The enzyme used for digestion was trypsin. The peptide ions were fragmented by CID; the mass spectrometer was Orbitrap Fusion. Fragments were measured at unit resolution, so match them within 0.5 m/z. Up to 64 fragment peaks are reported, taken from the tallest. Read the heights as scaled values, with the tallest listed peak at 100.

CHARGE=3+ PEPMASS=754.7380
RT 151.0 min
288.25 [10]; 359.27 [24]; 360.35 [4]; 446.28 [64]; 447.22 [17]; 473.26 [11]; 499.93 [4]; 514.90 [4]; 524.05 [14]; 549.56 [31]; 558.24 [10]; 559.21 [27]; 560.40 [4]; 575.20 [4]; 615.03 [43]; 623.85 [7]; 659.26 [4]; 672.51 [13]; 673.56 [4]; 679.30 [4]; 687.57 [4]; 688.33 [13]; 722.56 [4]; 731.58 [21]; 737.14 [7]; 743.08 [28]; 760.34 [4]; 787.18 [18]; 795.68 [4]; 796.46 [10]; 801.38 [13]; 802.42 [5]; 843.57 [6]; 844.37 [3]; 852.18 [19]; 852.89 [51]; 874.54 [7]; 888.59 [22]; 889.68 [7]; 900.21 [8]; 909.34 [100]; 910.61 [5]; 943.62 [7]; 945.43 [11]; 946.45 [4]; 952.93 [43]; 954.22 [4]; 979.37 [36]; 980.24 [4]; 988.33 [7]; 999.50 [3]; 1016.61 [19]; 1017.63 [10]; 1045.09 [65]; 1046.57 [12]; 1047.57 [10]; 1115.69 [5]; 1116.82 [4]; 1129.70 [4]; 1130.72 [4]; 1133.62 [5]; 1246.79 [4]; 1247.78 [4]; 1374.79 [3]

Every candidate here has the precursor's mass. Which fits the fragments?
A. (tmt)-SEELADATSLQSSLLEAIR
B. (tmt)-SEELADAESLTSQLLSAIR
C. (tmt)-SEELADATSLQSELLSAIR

C, peptide (tmt)-SEELADATSLQSELLSAIR.

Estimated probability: 99%
Interpreted peaks:
909.34 y17^2 or b15^2
446.28 y4 or b2
852.89 b14^2
615.03 b10-H2O^2
952.93 b16^2
979.37 b17-H2O^2
359.27 y3
888.59 y8
731.58 b12^2
1016.61 y9
524.05 b8^2
688.33 b4
672.51 y6
801.38 y7
1046.57 b8
473.26 b7^2
945.43 b7
558.24 b9-H2O^2 or b3-NH3
288.25 y2
1017.63 y9 iso1
1047.57 b8 iso1
900.21 b15-H2O^2 or y17-H2O^2
889.68 y8 iso1
874.54 b6
623.85 b10^2
943.62 b16-H2O^2
843.57 b14-H2O^2
802.42 y7 iso1
1133.62 b9
575.20 b3
722.56 b12-H2O^2
946.45 b7 iso1
499.93 y9-H2O^2
360.35 y3 iso1
1129.70 y10
673.56 y6 iso1
1246.79 b10
1374.79 b11